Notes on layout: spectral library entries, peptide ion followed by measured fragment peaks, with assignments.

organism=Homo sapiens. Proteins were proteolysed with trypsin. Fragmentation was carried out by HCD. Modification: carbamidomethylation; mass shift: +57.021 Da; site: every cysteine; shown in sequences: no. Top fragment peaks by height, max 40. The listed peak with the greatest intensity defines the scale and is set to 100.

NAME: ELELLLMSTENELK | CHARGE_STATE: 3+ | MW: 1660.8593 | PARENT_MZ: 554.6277
1) 133.086/42
2) 136.076/10
3) 147.102/7
4) 147.113/9 "y1"
5) 169.134/9
6) 177.112/16
7) 197.129/59
8) 199.181/36 "int LL-CO"
9) 215.140/22 "a2"
10) 217.138/18 "int LM-CO"
11) 225.124/34 "b2-H2O"
12) 227.176/36 "int LL"
13) 243.135/24 "b2"
14) 244.166/16
15) 245.132/8 "int LM"
16) 249.160/30
17) 260.197/19 "y2"
18) 294.952/7
19) 338.208/9 "int LEL-H2O"
20) 354.166/41 "b3-H2O"
21) 356.219/20 "int LEL"
22) 392.992/18
23) 398.000/9
24) 424.321/15
25) 439.255/8
26) 467.250/56 "b4-H2O"
27) 470.022/21
28) 485.262/9 "b4"
29) 503.284/19 "y4"
30) 580.337/35 "b5-H2O"
31) 598.349/37 "b5"
32) 632.324/34 "y5"
33) 711.431/31 "b6"
34) 733.381/39 "y6"
35) 767.359/26
36) 784.387/27
37) 820.406/100 "y7"
38) 832.424/28
39) 933.432/9 "y8-H2O"
40) 951.448/29 "y8"
Confidence: 0.99

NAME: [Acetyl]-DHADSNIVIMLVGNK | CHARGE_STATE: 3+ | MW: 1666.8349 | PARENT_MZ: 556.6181
1) 104.053/5 "M immonium"
2) 120.080/9
3) 129.102/15 "y1-H2O"
4) 136.075/9
5) 147.113/5 "y1"
6) 170.061/5
7) 185.165/6 "int IV-CO"
8) 211.178/4
9) 213.160/7 "int IV"
10) 217.137/9 "int IM-CO"
11) 245.131/15 "int IM"
12) 261.155/8 "y2"
13) 318.177/30 "y3"
14) 332.618/4 "b6-H2O++"
15) 358.216/7 "int IML"
16) 366.141/6 "b3"
17) 375.656/6
18) 384.162/4
19) 398.166/8 "b7++"
20) 403.688/6
21) 417.245/27 "y4"
22) 436.285/6
23) 447.701/9 "b8++"
24) 481.166/5 "b4"
25) 481.817/14
26) 504.247/4 "b9++"
27) 530.329/37 "y5"
28) 550.180/4
29) 568.196/9 "b5"
30) 654.243/5 "a6"
31) 661.368/57 "y6"
32) 664.229/27 "b6-H2O"
33) 682.241/94 "b6"
34) 767.332/13 "a7"
35) 774.453/83 "y7"
36) 777.321/6 "b7-H2O"
37) 795.325/100 "b7"
38) 873.521/31 "y8"
39) 894.394/33 "b8"
40) 1007.475/10 "b9"
Confidence: 0.99

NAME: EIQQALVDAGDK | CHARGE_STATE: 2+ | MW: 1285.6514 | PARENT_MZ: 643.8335
1) 129.066/23 "int AG"
2) 129.103/39 "y1-H2O"
3) 130.087/17 "y1-NH3"
4) 136.076/19
5) 147.113/28 "y1"
6) 175.119/42
7) 196.145/17
8) 197.129/76
9) 204.135/17
10) 214.156/25 "int IQ-CO"
11) 215.139/69 "a2"
12) 225.124/39 "b2-H2O"
13) 240.098/39
14) 242.150/24 "int IQ"
15) 243.134/17 "b2"
16) 257.125/23 "int QQ"
17) 288.203/24
18) 311.135/28
19) 319.162/27 "y3"
20) 353.182/57 "b3-H2O"
21) 390.199/64 "y4"
22) 481.240/24 "b4-H2O"
23) 505.225/74 "y5"
24) 513.766/45 "y10-H2O++"
25) 530.331/24
26) 552.278/26 "b5-H2O"
27) 604.295/70 "y6"
28) 634.338/54
29) 659.267/24
30) 659.377/30
31) 709.437/22
32) 717.379/71 "y7"
33) 787.432/29
34) 788.419/100 "y8"
35) 898.466/24 "y9-H2O"
36) 899.453/44 "y9-NH3"
37) 915.489/27
38) 916.482/47 "y9"
39) 1027.514/30 "y10-NH3"
40) 1044.534/64 "y10"
Confidence: 0.99